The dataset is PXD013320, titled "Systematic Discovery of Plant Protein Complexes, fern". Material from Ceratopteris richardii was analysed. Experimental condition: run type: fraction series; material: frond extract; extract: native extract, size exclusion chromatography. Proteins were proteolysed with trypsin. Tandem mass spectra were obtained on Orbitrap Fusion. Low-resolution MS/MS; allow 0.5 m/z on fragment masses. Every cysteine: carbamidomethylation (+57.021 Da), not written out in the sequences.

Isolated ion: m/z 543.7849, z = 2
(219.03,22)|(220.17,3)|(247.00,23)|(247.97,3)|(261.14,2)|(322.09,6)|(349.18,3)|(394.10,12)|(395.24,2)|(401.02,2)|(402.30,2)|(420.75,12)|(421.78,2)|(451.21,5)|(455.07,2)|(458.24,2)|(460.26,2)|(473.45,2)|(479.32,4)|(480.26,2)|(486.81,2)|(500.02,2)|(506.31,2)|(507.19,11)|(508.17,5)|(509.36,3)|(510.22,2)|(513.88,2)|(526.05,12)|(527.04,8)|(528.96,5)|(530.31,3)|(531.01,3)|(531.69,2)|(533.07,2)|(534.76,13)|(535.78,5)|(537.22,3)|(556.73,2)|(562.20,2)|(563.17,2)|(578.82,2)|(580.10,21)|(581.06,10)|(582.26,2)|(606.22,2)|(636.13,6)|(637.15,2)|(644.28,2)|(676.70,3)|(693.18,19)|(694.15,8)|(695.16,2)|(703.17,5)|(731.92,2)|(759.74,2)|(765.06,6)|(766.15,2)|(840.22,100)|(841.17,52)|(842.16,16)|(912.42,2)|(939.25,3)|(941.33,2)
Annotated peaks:
- y2 +FR, 322.09
- y3 +E, 451.21
- y4 +E, 580.10
- y5 +L, 693.18
- y6 +F, 840.22
- y6^2, 420.75
- y7 +V, 939.25
- b2 +FV, 247.00
- b3 +F, 394.10
- b4 +L, 507.19
- b5 +E, 636.13
- a2, 219.03
- p-H2O^2, 534.76
- b3 M+1, 395.24
- b4 M+1, 508.17
- y4 M+1, 581.06
- b5 M+1, 637.15
- y5 M+1, 694.15
- y6 M+1, 841.17
Top candidate: FVFLEEFR
Confidence: secure
Next best: none close
Modified residues: none
Elemental formula: C54H75N11O13
Theoretical neutral mass: 1085.5546 Da
Precursor mass error: +0.6 ppm
Explained intensity: 70%
Backbone bonds with an ion: 6 of 7
Observed mass: 1085.555 Da
Termini: one end was not made by the enzyme
Residues whose order the peaks leave open: F7-R8